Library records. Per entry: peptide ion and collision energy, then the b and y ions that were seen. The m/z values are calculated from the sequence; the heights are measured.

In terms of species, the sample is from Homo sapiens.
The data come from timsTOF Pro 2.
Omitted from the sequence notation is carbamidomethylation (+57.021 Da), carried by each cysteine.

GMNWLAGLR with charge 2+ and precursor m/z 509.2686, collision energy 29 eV
(303.11, 67) <b3+>
(345.22, 100) <y3+>
(416.26, 82) <y4+>
(489.19, 34) <b4+>
(529.35, 97) <y5+>
(602.28, 44) <b5+>
(715.42, 96) <y6+>
(829.47, 73) <y7+>

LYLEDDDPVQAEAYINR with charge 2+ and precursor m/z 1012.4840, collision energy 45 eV
(277.15, 92) <b2+>
(289.16, 80) <y2+>
(390.24, 49) <b3+>
(402.25, 85) <y3+>
(519.28, 56) <b4+>
(565.31, 82) <y4+>
(634.31, 99) <b5+>
(636.35, 79) <y5+>
(749.34, 81) <b6+>
(765.39, 36) <y6+>
(836.43, 25) <y7+>
(864.36, 45) <b7+>
(961.41, 24) <b8+>
(964.48, 100) <y8+>
(1060.48, 58) <b9+>
(1063.55, 60) <y9+>
(1160.61, 74) <y10+>
(1188.54, 37) <b10+>
(1259.58, 45) <b11+>
(1275.63, 77) <y11+>
(1388.62, 36) <b12+>
(1459.66, 92) <b13+>
(1505.69, 82) <y13+>
(1622.72, 44) <b14+>
(1634.73, 64) <y14+>

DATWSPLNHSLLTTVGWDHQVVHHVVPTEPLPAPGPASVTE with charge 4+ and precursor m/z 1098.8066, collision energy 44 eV
(288.12, 16) <b3+>
(348.18, 63) <y3+>
(435.21, 27) <y4+>
(561.23, 38) <b5+>
(757.37, 100) <y8+>
(828.41, 34) <y9+>
(925.46, 31) <y10+>
(1038.55, 19) <y11+>
(1109.50, 28) <b10+>
(1229.61, 22) <b22++>
(1257.14, 26) <y24++>
(1365.69, 22) <y14+>

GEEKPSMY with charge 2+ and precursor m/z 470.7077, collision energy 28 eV
(313.12, 48) <y2+>
(316.11, 30) <b3+>
(400.15, 37) <y3+>
(444.21, 39) <b4+>
(497.21, 90) <y4+>
(625.30, 92) <y5+>
(628.29, 73) <b6+>
(754.34, 55) <y6+>
(759.33, 100) <b7+>